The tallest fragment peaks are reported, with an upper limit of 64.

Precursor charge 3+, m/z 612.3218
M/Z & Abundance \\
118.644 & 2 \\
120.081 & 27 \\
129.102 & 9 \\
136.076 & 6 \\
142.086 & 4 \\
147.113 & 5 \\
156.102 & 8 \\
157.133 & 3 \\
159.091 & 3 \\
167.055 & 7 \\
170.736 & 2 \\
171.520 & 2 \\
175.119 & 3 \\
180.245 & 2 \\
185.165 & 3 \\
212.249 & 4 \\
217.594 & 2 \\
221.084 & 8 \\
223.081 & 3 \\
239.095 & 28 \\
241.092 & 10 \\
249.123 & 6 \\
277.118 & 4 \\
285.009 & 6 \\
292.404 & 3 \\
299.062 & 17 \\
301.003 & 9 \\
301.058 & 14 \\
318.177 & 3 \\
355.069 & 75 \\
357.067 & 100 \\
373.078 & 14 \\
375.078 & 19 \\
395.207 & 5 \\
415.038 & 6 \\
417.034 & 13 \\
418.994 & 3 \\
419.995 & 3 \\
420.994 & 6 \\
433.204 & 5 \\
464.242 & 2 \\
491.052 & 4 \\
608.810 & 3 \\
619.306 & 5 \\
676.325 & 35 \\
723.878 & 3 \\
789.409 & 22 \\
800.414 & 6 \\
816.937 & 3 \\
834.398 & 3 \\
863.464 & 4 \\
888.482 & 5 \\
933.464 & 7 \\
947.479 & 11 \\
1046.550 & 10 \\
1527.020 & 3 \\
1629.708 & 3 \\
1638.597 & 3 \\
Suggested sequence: IKDAIDSGFVLGK(+58.01)DGNK (0.75)
Assigned peaks:
mz,ion
120.081,F immonium
129.102,y1-H2O
147.113,y1
318.177,y3
395.207,y7++
433.204,y4
619.306,y5
676.325,y6
789.409,y7
800.414,b8
888.482,y8
947.479,b9
1046.550,b10

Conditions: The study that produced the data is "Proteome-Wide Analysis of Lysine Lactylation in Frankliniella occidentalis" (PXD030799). The sample analysed here came from Frankliniella sp. BIOUG14947-G11. Conditions of this sample: material: whole insect; extract: anti-lactyllysine immunoaffinity enrichment. The protease used was trypsin. Spectra were acquired by HCD fragmentation; the instrument was Q Exactive HF.